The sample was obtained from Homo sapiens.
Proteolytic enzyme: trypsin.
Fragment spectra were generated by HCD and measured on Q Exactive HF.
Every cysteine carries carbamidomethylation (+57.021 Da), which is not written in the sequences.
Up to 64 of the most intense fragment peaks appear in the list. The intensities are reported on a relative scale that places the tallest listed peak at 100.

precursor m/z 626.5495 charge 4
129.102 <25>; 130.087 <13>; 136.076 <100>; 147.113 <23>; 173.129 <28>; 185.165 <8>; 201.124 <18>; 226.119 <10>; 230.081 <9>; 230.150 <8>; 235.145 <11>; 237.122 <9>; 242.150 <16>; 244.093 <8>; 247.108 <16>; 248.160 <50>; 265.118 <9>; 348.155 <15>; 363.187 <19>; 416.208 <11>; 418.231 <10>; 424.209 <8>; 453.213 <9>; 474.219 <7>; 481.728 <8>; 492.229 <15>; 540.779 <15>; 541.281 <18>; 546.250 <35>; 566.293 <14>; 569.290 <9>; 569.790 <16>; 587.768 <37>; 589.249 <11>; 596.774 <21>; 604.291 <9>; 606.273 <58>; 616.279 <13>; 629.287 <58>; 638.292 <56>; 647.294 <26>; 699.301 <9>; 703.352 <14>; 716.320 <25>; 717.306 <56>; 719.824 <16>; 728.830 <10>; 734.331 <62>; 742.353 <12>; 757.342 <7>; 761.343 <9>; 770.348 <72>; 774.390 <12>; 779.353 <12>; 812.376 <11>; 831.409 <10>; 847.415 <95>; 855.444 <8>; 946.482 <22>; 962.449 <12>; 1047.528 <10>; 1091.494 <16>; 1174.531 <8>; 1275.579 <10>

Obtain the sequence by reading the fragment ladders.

The precursor at m/z 626.5495 with charge 4+ has a neutral mass of 2502.169 Da.

y ions in order from the C-terminus, measured from water plus a proton (19.018):
y1 147.113: +128.095 = K
y2 248.160: +101.047 = T
y3 363.187: +115.027 = D
y4 492.229: +129.042 = E
y5 606.273: +114.044 = N
y6 734.331: +128.058 = Q
y7 847.415: +113.084 = L/I
y8 946.482: +99.067 = V
y9 1047.528: +101.046 = T
From the last y ion up to MH+: 1455.65 = an unresolved gap

b ions, from the N-terminus, starting at a proton (1.007):
b2 201.124: +200.117 = maybe L/I + S, or T + V; order not shown
b4 453.213: +252.089 = maybe D + H; order not shown
b5 566.293: +113.080 = L/I
b6 703.352: +137.059 = H
b7 774.390: +71.038 = A
b8 831.409: +57.019 = G
b9 962.449: +131.040 = M
b10 1091.494: +129.045 = E

Given the precursor mass, the b ion at 1091.494 and the y ion at 1047.528 break bonds that are 365.16 apart: an unresolved gap

Putting the steps together: {200.117}{252.089}LHAGME{365.16}TVLQNEDTK. This is not a full sequence. Read L as L or I.

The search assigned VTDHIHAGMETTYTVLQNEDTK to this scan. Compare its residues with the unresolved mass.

200.117 = VT (calculated 200.116)
252.089 = DH (calculated 252.086)
365.16 = TTY (calculated 365.159)
Whole peptide: calculated 2502.170 Da, measured 2502.169.

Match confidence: firm, 99%
Fragment matches: y1 (147.113); y2 (248.160); y3 (363.187); y4 (492.229); y5 (606.273); y6 (734.331); y7 (847.415); y7^2 (424.209); y8 (946.482); y9 (1047.528); b2 (201.124); b4 (453.213); b5 (566.293); b6 (703.352); b7 (774.390); b8 (831.409); b8^2 (416.208); b9 (962.449); b9^2 (481.728); b10 (1091.494); b10^2 (546.250); b11^2 (596.774); b12^2 (647.294); b13^2 (728.830); b14^2 (779.353); y1-18 (129.102); y1-17 (130.087); y2-18 (230.150); y4-18 (474.219); y5-17 (589.249); y6-18 (716.320); y6-17 (717.306); b11-18 (1174.531); b11-18^2 (587.768); b12-18 (1275.579); b12-18^2 (638.292); b13-18^2 (719.824); b14-18^2 (770.348); a2 (173.129); internal TY-28 (237.122); internal LQ (242.150); internal NE (244.093); internal TY-18 (247.108); internal TY (265.118); imm(Y) (136.076)